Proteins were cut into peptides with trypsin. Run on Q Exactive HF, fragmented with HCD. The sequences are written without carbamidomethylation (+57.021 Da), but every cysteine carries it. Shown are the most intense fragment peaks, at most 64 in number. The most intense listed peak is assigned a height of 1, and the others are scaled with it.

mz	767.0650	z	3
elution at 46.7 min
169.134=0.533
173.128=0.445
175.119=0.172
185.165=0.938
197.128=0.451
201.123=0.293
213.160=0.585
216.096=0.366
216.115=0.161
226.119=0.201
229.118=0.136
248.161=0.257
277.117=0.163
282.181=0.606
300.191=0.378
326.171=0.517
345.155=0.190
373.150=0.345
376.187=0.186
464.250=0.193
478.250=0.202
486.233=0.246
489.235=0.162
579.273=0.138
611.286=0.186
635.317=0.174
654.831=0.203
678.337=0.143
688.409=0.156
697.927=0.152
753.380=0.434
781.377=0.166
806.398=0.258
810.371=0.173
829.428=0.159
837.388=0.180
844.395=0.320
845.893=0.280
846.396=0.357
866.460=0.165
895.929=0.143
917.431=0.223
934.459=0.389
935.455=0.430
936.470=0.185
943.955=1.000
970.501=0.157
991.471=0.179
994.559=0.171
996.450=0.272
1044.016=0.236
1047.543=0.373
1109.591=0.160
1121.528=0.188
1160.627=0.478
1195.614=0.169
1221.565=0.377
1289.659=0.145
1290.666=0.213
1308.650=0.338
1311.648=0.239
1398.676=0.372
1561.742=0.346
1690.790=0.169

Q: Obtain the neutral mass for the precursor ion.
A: A neutral mass of 2298.173 Da follows from (m/z − 1.00728) × 3.

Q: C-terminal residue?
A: Lysine, written K.

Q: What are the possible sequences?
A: LVSLPVEYSSDDKIFQTETK
Est. probability: 99%

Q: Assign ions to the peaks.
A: 248.16 is y2; 478.25 is y4; 753.38 is y6; 866.46 is y7; 994.56 is y8; 1109.59 is y9; 1311.65 is y11; 1398.68 is y12; 1561.74 is y13; 781.38 is y13++; 1690.79 is y14; 845.89 is y14++; 943.96 is y16++; 1044.02 is y18++; 213.16 is b2; 300.19 is b3; 837.39 is y14-NH3++; 935.46 is y16-NH3++; 282.18 is b3-H2O; 185.17 is a2; 169.13 is int PV-CO; 173.13 is int SL-CO; 197.13 is int PV; 201.12 is int SL; 229.12 is int VE; 326.17 is int PVE; 489.24 is int PVEY; 846.40 is y14++ iso1

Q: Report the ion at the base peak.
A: The m/z 943.955 peak is y16++, meaning the last 16 residues (PVEYSSDDKIFQTETK), charge 2+.

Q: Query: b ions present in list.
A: b2 and b3.